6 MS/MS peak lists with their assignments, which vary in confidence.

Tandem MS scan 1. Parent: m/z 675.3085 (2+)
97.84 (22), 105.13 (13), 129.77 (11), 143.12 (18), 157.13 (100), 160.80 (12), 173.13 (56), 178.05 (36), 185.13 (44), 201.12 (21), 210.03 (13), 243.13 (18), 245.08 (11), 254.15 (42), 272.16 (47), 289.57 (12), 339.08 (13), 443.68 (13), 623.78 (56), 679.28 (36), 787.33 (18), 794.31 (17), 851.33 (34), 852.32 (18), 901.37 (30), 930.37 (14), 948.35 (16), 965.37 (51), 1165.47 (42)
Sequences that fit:
- AISLNGDNM(+15.99)NER (prob. 0.99)
Mass error: -1.2 ppm
Explained intensity: 66%
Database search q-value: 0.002
Protein: Conserved repeat domain protein (Fjoh_3952, A5FCV7)
Termini: one end was not made by the enzyme
Fragment ions:
* 679.28 = y5
* 794.31 = y6
* 851.33 = y7
* 965.37 = y8
* 1165.47 = y10
* 185.13 = b2
* 272.16 = b3
* 787.33 = y7-CH4SO
* 901.37 = y8-CH4SO
* 948.35 = y8-NH3
* 254.15 = b3-H2O
* 157.13 = a2
* 173.13 = internal IS-CO
* 201.12 = internal IS

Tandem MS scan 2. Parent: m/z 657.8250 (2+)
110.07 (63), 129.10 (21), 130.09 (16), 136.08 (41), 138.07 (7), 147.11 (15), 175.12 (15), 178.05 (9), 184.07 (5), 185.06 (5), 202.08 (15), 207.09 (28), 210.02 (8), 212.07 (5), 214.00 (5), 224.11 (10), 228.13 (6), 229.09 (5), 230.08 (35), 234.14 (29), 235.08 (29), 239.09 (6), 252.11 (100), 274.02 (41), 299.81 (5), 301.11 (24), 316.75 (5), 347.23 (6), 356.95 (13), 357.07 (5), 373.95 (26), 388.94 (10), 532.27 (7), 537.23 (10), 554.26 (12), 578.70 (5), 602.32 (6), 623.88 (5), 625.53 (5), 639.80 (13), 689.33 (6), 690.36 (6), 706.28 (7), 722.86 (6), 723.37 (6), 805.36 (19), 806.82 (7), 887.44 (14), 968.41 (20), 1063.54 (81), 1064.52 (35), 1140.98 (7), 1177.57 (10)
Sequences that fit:
- HNPGE(+57.02)NVYISK (prob. 0.70)
Fragment ions:
* 147.11 = y1
* 234.14 = y2
* 347.23 = y3
* 1063.54 = y9
* 532.27 = y9++
* 1177.57 = y10
* 252.11 = b2
* 706.28 = b6
* 805.36 = b7
* 968.41 = b8
* 129.10 = y1-H2O
* 130.09 = y1-NH3
* 235.08 = b2-NH3
* 224.11 = a2
* 301.11 = internal E(+57.02)N
* 554.26 = internal PGE(+57.02)NV
* 110.07 = imm H
* 136.08 = imm Y

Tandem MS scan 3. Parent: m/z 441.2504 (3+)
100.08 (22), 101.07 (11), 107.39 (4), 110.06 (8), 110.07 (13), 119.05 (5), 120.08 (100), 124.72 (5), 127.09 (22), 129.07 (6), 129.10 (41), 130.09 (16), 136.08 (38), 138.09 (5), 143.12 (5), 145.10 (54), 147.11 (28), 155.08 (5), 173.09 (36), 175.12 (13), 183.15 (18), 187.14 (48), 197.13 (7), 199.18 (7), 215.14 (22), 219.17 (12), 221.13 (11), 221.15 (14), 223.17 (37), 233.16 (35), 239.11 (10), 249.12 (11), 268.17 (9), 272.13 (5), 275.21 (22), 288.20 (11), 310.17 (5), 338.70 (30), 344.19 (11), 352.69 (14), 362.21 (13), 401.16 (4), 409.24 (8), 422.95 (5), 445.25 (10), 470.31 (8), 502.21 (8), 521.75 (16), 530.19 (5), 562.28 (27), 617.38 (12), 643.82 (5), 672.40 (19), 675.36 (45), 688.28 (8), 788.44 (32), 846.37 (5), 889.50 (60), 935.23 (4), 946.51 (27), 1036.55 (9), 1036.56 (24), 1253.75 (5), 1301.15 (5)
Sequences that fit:
- ATLFTLIDD(+57.02)KK (prob. 0.35)
- ATLFTLID(+57.02)DKK (prob. 0.35)
Too few site-determining ions to place the modification firmly.
Fragment ions under the best match:
* 147.11 = y1
* 275.21 = y2
* 562.28 = y4
* 675.36 = y5
* 788.44 = y6
* 889.50 = y7
* 445.25 = y7++
* 1036.56 = y8
* 173.09 = b2
* 129.10 = y1-H2O
* 130.09 = y1-NH3
* 155.08 = b2-H2O
* 268.17 = b3-H2O
* 145.10 = a2
* 187.14 = internal TL-CO
* 197.13 = internal TL-H2O
* 215.14 = internal TL
* 221.13 = internal FT-CO
* 249.12 = internal FT
* 344.19 = internal TLF-H2O
* 362.21 = internal TLF
* 401.16 = internal IDD(+57.02)
* 120.08 = imm F

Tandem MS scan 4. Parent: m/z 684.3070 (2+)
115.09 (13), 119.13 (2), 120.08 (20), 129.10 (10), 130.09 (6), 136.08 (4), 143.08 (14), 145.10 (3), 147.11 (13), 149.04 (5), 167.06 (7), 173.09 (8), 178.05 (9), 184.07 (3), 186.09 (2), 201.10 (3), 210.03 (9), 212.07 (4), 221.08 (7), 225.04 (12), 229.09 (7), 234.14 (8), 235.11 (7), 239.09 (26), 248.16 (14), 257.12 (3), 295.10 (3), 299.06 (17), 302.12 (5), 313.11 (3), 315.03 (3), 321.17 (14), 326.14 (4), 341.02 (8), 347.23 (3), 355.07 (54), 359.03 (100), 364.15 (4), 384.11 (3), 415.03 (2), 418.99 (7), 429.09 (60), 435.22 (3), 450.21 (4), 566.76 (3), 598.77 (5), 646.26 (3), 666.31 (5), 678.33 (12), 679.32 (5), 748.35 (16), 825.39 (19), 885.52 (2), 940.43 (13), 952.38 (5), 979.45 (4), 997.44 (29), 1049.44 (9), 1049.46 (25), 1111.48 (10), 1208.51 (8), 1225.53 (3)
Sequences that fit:
- AANNGDFTS(+27.99)DVTK (prob. 0.65)
- AANNGDFT(+27.99)SDVTK (prob. 0.20)
Too few site-determining ions to place the modification firmly.
Protein: Dipeptidyl-peptidase (SAMN05444388_103407, A0A1M5LBB3)
Fragment ions under the best match:
* 147.11 = y1
* 248.16 = y2
* 347.23 = y3
* 678.33 = y6
* 825.39 = y7
* 940.43 = y8
* 997.44 = y9
* 1111.48 = y10
* 1225.53 = y11
* 143.08 = b2
* 257.12 = b3
* 129.10 = y1-H2O
* 130.09 = y1-NH3
* 1208.51 = y11-NH3
* 115.09 = a2
* 364.15 = internal DFT
* 120.08 = imm F

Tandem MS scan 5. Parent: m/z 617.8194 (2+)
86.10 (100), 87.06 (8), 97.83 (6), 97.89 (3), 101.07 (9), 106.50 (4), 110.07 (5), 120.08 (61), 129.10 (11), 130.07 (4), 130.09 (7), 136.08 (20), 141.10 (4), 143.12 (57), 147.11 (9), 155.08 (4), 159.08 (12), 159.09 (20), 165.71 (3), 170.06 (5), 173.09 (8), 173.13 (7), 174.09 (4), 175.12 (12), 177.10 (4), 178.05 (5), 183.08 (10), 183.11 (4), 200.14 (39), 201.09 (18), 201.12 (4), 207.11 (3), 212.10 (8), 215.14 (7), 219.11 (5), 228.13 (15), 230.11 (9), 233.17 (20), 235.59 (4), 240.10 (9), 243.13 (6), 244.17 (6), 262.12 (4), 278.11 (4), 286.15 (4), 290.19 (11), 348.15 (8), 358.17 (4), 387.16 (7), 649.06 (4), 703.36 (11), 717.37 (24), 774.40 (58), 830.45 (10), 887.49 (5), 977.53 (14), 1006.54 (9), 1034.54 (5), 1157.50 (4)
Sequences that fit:
- EAFIAADE(+57.02)LAK (prob. 0.40)
- EAFIAAD(+57.02)ELAK (prob. 0.35)
Too few site-determining ions to place the modification firmly.
Fragment ions under the best match:
* 147.11 = y1
* 703.36 = y6
* 774.40 = y7
* 887.49 = y8
* 201.09 = b2
* 348.15 = b3
* 129.10 = y1-H2O
* 130.09 = y1-NH3
* 200.14 = y2-H2O
* 201.12 = y2-NH3
* 183.08 = b2-H2O
* 173.09 = a2
* 219.11 = internal AF
* 86.10 = imm L/I
* 120.08 = imm F

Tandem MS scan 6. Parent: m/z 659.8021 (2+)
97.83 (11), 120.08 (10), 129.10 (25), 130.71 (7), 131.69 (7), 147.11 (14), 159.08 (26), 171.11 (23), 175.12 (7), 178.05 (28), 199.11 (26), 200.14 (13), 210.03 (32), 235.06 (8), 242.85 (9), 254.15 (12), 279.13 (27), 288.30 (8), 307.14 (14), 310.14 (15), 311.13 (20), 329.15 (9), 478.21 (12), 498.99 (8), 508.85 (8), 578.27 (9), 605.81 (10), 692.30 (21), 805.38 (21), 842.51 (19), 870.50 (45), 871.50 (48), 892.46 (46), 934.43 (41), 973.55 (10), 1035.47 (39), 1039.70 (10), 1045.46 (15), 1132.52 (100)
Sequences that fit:
- DAPTEIDVNGC(+57.02)K (prob. 0.99)
Mass error: +1.9 ppm
Explained intensity: 38%
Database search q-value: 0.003
Protein: Conserved repeat domain protein (Fjoh_3952, A5FCV7)
Termini: one end was not made by the enzyme
Fragment ions:
* 147.11 = y1
* 307.14 = y2
* 478.21 = y4
* 692.30 = y6
* 805.38 = y7
* 934.43 = y8
* 1035.47 = y9
* 1132.52 = y10
* 129.10 = y1-H2O
* 159.08 = a2

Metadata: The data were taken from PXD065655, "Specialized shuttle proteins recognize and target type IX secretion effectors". The sample material stems from Flavobacterium johnsoniae. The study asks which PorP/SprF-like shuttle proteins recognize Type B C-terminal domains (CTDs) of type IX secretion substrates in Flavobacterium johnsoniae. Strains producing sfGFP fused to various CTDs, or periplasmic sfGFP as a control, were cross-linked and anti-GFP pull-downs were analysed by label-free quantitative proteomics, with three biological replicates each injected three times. Enzyme used for proteolysis: trypsin. Note that the instrument was Q Exactive Plus. Processing: isotope clusters collapsed and converted to charge 1; other peaks left as measured.